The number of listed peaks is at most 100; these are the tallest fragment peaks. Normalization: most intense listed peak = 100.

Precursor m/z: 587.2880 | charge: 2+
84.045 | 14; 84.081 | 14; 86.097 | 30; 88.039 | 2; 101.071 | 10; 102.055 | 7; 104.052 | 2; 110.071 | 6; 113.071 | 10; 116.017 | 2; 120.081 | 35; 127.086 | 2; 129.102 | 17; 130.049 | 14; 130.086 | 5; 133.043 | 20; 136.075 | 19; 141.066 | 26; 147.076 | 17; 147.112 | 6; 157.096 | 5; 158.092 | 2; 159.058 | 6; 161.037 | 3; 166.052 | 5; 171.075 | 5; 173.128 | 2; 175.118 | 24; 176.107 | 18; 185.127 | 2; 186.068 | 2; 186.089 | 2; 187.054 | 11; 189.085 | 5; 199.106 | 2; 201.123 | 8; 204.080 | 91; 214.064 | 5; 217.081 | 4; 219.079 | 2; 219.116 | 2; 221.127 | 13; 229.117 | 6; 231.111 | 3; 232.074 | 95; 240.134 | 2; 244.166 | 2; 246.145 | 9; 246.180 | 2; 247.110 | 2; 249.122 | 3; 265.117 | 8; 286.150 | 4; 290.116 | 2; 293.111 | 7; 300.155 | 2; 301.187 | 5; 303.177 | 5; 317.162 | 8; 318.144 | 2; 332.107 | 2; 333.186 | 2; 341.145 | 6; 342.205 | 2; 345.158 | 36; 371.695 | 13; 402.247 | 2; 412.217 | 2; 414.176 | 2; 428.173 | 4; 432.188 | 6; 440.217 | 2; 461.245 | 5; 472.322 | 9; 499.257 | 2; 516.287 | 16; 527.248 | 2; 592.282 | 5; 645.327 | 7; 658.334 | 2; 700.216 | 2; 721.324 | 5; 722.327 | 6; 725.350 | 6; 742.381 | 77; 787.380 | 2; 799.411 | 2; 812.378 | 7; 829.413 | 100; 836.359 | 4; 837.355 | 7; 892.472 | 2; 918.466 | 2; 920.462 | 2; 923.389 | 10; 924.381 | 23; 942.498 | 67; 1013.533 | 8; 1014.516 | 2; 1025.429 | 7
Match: C[+57.0215]AISPENVQR
Confidence: very high
Modified residues: carbamidomethylation on C1; Mass error: +0.5 ppm; Intensity explained: 61%; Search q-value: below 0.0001; Organism: Mytilus edulis
Explained peaks: 84.045 (E-H2O immonium); 86.097 (L/I immonium); 101.071 (Q immonium); 102.055 (E immonium); 133.043 (a1); 158.092 (y1-NH3); 173.128 (internal-IS-CO); 175.118 (y1); 185.127 (internal-AI); 201.123 (internal-IS); 204.080 (a2); 214.064 (b2-H2O); 232.074 (b2); 286.150 (y2-NH3); 303.177 (y2); 317.162 (a3); 341.145 (internal-PEN); 345.158 (b3); 371.695 (y6(2+)); 402.247 (y3); 414.176 (b4-H2O); 428.173 (internal-SPEN); 432.188 (b4); 499.257 (y4-NH3); 516.287 (y4); 645.327 (y5); 725.350 (y6-NH3); 742.381 (y6); 829.413 (y7); 942.498 (y8); 1013.533 (y9)

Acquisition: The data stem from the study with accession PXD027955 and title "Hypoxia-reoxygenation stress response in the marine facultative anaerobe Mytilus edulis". The sample was obtained from Mytilus edulis. Sample conditions: material: digestive gland mitochondria; extract: phosphoprotein enrichment; treatment: hypoxia-reoxygenation (10 min anoxia, 15 min reoxygenation). Proteolytic enzyme: trypsin. Spectra were acquired on Q Exactive.